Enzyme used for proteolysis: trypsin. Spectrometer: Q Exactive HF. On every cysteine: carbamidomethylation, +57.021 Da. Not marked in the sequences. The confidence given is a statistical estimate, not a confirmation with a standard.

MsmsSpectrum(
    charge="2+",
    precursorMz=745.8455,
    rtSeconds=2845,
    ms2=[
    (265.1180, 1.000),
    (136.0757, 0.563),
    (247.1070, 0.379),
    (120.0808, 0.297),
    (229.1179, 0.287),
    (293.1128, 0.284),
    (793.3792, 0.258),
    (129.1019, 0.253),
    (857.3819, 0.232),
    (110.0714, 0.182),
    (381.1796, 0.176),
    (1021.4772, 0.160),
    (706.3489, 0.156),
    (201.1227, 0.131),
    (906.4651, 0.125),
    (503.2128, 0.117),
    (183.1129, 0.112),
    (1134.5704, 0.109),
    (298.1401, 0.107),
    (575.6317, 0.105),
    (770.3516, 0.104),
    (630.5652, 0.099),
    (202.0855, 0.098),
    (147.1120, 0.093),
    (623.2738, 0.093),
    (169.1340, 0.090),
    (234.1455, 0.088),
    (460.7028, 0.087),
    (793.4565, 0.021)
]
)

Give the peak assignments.
147.1120 → y1
234.1455 → y2
381.1796 → y3
623.2738 → y5
770.3516 → y6
857.3819 → y7
293.1128 → b2
129.1019 → y1-18
706.3489 → y6-64
793.3792 → y7-64
906.4651 → y8-64
1134.5704 → y10-64
503.2128 → b4-18
265.1180 → a2
183.1129 → int(LS-18)
201.1227 → int(LS)
229.1179 → int(LD)
120.0808 → F immonium
136.0757 → Y immonium

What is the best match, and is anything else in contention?
EYLDLSFNQM[Oxidation]SK - 99%

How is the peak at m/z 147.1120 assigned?
The signal at m/z 147.1120 is annotated y1: the last residue (K), charge 1+.

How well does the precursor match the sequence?
The computed m/z is 745.8452; the error is therefore +0.4 ppm.